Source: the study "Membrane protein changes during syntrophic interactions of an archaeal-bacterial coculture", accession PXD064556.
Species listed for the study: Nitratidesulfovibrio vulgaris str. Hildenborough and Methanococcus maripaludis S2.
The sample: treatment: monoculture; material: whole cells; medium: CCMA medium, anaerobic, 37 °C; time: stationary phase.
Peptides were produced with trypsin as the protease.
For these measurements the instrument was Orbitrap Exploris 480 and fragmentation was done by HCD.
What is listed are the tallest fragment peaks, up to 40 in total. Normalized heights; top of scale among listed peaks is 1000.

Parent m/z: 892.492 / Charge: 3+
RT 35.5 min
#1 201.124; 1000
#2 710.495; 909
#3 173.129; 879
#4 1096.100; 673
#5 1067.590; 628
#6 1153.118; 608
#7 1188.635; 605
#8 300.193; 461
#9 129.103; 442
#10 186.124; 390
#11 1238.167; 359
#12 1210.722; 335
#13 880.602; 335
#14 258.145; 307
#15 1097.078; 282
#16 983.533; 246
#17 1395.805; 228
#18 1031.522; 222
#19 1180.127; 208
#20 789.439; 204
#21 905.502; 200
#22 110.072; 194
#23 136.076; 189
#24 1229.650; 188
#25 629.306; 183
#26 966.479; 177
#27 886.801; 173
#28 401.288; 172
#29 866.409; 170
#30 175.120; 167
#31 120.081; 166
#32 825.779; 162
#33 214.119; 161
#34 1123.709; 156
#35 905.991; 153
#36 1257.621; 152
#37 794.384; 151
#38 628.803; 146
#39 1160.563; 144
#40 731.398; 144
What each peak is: y7 at 789.439, y15++ at 905.502, y17++ +GV at 983.533, y19++ +PA at 1067.590, y20++ +G at 1096.100, y21++ +N at 1153.118, y22++ +A at 1188.635, y23++ +V at 1238.167, y23+++ at 825.779, b2 +TV at 201.124, b3 +V at 300.193, y1-H2O at 129.103, y22-NH3++ at 1180.127, y23-NH3++ at 1229.650, a2 at 173.129, p-NH3+++ at 886.801, internal-KG at 186.124, immonium F at 120.081
Proposed peptide: TVVANGPAGVFENKNFLKGTEELLK
Assignment confidence: fairly high
Alternative assignments: nothing close
PTMs: none; Theoretical neutral mass: 2674.4330 Da; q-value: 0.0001; Source protein: Phosphoglycerate kinase (pgk, P62423); Residues: 327-351; Taxon: Methanococcus maripaludis; Precursor neutral mass: 2674.454 Da; Order not shown by the fragments: T1-V2, P7-A8, G9-V10, F11-K18, G19-K25